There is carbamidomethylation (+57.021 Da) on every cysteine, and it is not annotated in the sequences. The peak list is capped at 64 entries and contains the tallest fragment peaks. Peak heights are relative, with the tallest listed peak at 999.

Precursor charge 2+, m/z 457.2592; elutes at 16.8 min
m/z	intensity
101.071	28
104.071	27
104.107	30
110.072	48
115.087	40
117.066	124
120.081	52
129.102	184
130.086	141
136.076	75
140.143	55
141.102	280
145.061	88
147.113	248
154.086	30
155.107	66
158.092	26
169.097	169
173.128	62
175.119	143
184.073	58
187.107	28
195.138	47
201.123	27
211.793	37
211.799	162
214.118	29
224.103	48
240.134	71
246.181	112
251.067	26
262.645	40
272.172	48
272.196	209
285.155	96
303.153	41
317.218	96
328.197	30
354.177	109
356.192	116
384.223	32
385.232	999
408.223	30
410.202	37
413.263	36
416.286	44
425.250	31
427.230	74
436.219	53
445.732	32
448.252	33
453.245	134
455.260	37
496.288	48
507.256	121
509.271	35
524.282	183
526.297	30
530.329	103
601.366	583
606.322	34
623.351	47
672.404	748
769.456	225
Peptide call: GSPAANVAVK 99%
Modified residues: none
Elemental formula: C39H68N12O13
Precursor mass error: +1.1 ppm
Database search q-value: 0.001
Protein: Transthyretin (TTR, P27731)
Protein positions: 45-54
Taxon: Gallus gallus
Neutral mass: 912.504 Da
Fragment matches: 147.113 -> y1, 246.181 -> y2, 317.218 -> y3, 416.286 -> y4, 530.329 -> y5, 601.366 -> y6, 672.404 -> y7, 769.456 -> y8, 385.232 -> y8^2, 145.061 -> b2, 129.102 -> y1-H2O, 130.086 -> y1-NH3, 224.103 -> b3-H2O, 117.066 -> a2, 214.118 -> a3, 448.252 -> p-H2O^2, 141.102 -> int(PA-CO), 169.097 -> int(PA), 240.134 -> int(PAA), 285.155 -> int(ANV), 354.177 -> int(PAAN), 356.192 -> int(AANV), 384.223 -> int(NVAV), 453.245 -> int(PAANV), 524.282 -> int(PAANVA)

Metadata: Conditions of this sample: material: paint reconstruction (mock-up). Protein digestion was performed with trypsin. Spectra were acquired by HCD fragmentation.